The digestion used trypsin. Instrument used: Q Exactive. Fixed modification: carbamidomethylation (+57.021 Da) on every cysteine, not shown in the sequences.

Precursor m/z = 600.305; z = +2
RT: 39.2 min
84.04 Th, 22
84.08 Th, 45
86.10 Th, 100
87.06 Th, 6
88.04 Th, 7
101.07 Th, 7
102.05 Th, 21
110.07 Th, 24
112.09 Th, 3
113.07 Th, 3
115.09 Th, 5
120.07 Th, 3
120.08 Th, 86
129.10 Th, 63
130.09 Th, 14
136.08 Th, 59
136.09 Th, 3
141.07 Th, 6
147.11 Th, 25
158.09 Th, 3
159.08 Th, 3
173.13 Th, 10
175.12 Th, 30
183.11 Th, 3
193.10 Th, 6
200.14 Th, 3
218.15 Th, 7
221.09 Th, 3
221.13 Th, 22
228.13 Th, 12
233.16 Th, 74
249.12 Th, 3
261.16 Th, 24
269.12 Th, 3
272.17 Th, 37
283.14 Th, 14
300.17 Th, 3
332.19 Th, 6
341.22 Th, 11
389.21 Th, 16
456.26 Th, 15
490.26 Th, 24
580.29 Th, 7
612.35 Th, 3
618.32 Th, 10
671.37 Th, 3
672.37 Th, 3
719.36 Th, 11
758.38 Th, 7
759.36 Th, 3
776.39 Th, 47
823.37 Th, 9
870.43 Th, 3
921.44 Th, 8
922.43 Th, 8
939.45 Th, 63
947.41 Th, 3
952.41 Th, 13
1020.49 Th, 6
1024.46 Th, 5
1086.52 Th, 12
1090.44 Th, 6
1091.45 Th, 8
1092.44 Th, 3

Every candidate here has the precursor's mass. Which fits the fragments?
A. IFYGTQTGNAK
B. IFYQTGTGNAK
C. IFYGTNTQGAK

A.

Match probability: 0.99
Fragment matches: imm. Q-NH3 (84.04); imm. K-NH3 (84.08); imm. L/I (86.10); imm. N (87.06); imm. Q (101.07); imm. F (120.08); y1-H2O (129.10); y1-NH3 (130.09); imm. Y (136.08); int. GT-H2O (141.07); y1 (147.11); int. GT (159.08); int. YG-CO (193.10); y2-H2O (200.14); y2 (218.15); int. YG (221.09); a2 (233.16); b2 (261.16); y3 (332.19); y4 (389.21); y5 (490.26); y6 (618.32); y7 (719.36); y8-H2O (758.38); y8-NH3 (759.36); y8 (776.39); y9-H2O (921.44); y9-NH3 (922.43); y9 (939.45); y10 (1086.52)